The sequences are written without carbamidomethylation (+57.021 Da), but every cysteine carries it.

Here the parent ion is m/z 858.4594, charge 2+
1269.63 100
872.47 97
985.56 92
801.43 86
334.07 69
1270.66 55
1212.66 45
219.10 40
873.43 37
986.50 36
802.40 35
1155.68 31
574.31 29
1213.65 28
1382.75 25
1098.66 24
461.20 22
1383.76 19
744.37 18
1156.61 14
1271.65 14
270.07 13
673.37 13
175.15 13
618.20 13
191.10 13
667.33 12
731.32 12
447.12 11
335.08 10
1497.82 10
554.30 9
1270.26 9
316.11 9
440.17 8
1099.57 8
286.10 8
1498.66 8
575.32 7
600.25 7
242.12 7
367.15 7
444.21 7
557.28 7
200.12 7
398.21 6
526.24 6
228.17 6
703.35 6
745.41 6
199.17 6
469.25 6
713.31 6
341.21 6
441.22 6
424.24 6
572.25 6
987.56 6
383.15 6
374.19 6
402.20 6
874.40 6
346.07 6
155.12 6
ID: M[Oxidation]ADLGGGLLAGAVLSAQR
Match confidence: high, 99%
Lower-ranked matches: none in contention
Modifications: oxidation on M1; Theoretical neutral mass: 1714.9036 Da; Precursor error: +0.4 ppm; Explained intensity: 81%; Backbone bonds with an ion: 15 of 17; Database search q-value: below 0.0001; Protein: Coproporphyrinogen III oxidase (Tery_2218, Q112X7); Species: Trichodesmium erythraeum
Ions assigned:
175.15: y1
191.10: a2
219.10: b2
286.10: y2-NH3
316.11: b3-H2O
334.07: b3
374.19: y3
444.21: y4-NH3
447.12: b4
461.20: y4
557.28: y5-NH3
574.31: y5
575.32: y5 iso1
600.25: b7-H2O
618.20: b7
673.37: y6
703.35: a8
713.31: b8-H2O
731.32: b8
744.37: y7
745.41: y7 iso1
801.43: y8
802.40: y8 iso1
872.47: y9
873.43: y9 iso1
985.56: y10
986.50: y10 iso1
1098.66: y11
1099.57: y11 iso1
1155.68: y12
1156.61: y12 iso1
1212.66: y13
1213.65: y13 iso1
1269.63: y14
1382.75: y15
1383.76: y15 iso1
1497.82: y16
1498.66: y16 iso1

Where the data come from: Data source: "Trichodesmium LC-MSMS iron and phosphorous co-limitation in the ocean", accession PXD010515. The sample originates from Trichodesmium erythraeum IMS101. Sample conditions: strain: IMS101. Proteolysis: trypsin. Measurements were performed with Orbitrap Fusion as the instrument. Fragment m/z values are accurate only to about 0.5.